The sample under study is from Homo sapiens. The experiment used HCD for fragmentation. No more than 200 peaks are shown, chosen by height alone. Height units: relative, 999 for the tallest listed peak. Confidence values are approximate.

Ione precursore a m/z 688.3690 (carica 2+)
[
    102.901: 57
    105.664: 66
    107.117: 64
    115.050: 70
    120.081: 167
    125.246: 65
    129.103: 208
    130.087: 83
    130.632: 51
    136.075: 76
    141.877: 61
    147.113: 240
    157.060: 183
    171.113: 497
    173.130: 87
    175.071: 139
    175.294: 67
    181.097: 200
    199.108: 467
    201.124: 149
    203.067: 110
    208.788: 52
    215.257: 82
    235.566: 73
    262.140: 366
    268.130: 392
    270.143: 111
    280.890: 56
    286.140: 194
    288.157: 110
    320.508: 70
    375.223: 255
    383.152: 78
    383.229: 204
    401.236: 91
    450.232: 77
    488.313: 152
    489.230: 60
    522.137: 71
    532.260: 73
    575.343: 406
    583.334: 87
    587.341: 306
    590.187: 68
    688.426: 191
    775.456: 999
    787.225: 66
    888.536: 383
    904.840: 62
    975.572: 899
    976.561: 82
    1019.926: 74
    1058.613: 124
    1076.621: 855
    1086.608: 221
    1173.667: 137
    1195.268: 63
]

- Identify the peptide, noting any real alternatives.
  SDPTSISLSLLDK - very strong

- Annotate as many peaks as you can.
  129.103 (y1-H2O), 130.087 (y1-NH3), 147.113 (y1), 171.113 (internal PT-CO), 173.130 (internal SI-CO), 175.071 (a2), 181.097 (internal PT-H2O), 199.108 (internal PT), 201.124 (internal SI), 203.067 (b2), 262.140 (y2), 268.130 (internal PTS-H2O), 270.143 (internal SIS-H2O), 286.140 (internal PTS), 288.157 (internal SIS), 375.223 (y3), 383.152 (b4-H2O), 401.236 (internal SISL), 488.313 (y4), 575.343 (y5), 587.341 (y11^2+), 775.456 (y7), 888.536 (y8), 975.572 (y9), 1058.613 (y10-H2O), 1076.621 (y10), 1173.667 (y11)